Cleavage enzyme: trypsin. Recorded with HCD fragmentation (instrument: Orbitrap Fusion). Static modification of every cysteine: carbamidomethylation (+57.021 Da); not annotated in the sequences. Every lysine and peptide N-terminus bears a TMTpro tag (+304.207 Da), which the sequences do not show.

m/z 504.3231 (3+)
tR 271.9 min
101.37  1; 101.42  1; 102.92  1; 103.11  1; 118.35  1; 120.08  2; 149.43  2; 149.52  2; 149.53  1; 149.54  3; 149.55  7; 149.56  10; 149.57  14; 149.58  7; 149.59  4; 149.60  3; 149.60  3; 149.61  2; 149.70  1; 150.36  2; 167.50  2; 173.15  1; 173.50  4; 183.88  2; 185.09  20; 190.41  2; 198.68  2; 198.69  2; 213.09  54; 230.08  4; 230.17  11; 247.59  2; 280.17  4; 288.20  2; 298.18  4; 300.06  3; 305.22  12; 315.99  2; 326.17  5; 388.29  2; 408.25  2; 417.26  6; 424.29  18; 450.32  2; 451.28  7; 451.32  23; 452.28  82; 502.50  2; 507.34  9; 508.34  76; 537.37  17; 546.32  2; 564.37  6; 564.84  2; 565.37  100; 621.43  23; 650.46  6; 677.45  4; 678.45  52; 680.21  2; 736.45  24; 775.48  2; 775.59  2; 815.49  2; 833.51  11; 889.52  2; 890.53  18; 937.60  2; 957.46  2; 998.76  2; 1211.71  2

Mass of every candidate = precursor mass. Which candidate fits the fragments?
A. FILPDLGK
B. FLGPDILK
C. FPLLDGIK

Option: A; peptide: FILPDLGK.

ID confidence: high
Annotation: imm F = 120.08; int PD-CO = 185.09; int PD = 213.09; cleaved tag = 305.22; int LPD = 326.17; y5-H2O 2+ = 408.25; y5 2+ = 417.26; a1 = 424.29; y1 = 451.32; b1 = 452.28; y2 = 508.34; a2 = 537.37; b2 = 565.37; y3 = 621.43; a3 = 650.46; b3 = 678.45; y4 = 736.45; y5-H2O = 815.49; y5 = 833.51; b5 = 890.53